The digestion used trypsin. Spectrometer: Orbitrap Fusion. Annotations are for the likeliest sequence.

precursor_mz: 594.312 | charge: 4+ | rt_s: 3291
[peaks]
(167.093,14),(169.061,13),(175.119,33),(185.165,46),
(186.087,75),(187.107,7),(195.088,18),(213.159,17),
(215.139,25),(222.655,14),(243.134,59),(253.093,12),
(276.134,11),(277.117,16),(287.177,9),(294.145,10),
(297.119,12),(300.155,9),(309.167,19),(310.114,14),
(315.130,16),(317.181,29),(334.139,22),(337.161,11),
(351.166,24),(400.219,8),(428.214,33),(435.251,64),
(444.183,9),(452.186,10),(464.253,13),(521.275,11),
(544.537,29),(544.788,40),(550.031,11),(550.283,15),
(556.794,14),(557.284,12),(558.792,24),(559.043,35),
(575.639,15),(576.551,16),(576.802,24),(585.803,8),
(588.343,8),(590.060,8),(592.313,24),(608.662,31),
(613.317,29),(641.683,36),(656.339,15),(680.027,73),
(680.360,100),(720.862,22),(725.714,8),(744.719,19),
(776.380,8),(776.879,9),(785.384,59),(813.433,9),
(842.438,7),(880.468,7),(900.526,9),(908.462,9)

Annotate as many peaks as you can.
- 175.119: y1+ +R
- 222.655: y3++ +IR
- 287.177: y4++ +E
- 464.253: y8++
- 613.317: y12++
- 575.639: y16+++
- 608.662: y17+++ +V
- 641.683: y18+++ +V
- 680.027: y19+++ +D
- 725.714: y20+++ +H
- 544.537: y20++++
- 744.719: y21+++ +G
- 558.792: y21++++
- 576.551: y22++++ +A
- 337.161: b4+
- 452.186: b5+ +D
- 276.134: b6++ +V
- 309.167: a4+
- 310.114: int GHD
- 544.788: y20++++ isotope
- 559.043: y21++++ isotope
- 576.802: y22++++ isotope
- 680.360: y19+++ isotope

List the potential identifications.
AAGHDVVLTREPGGSPGAEEIRR
Certainty: 0.99